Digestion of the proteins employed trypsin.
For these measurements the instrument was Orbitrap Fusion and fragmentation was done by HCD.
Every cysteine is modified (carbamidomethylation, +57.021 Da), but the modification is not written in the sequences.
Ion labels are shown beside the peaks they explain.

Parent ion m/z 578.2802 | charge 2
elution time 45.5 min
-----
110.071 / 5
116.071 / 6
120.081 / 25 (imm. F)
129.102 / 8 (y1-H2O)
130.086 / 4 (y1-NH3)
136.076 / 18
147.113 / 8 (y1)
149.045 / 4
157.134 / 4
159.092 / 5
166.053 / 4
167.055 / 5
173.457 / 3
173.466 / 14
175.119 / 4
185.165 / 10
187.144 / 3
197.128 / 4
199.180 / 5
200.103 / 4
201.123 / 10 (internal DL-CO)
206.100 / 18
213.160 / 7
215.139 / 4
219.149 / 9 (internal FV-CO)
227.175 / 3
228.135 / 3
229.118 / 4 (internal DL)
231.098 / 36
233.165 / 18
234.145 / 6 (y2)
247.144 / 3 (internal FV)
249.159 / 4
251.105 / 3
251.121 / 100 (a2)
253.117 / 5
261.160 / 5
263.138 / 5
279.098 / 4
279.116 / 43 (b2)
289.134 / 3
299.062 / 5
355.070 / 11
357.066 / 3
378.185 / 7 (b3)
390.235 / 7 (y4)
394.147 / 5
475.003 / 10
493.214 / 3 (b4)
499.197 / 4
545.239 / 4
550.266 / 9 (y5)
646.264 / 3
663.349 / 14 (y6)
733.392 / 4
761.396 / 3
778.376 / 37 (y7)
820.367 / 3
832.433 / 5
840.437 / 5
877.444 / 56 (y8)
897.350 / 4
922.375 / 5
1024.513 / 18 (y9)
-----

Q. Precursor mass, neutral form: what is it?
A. From (m/z − 1.00728) × 2 we get 1154.546 Da.

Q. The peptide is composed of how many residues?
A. A total of 10 residues.

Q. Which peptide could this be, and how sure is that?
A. MFVDLCGVSK (0.99)

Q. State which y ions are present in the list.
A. y1, y2, y4, y5, y6, y7, y8 and y9.

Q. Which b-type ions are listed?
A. b2, b3 and b4.

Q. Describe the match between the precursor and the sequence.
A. m/z calculated: 578.2805. Resulting error: -0.5 ppm.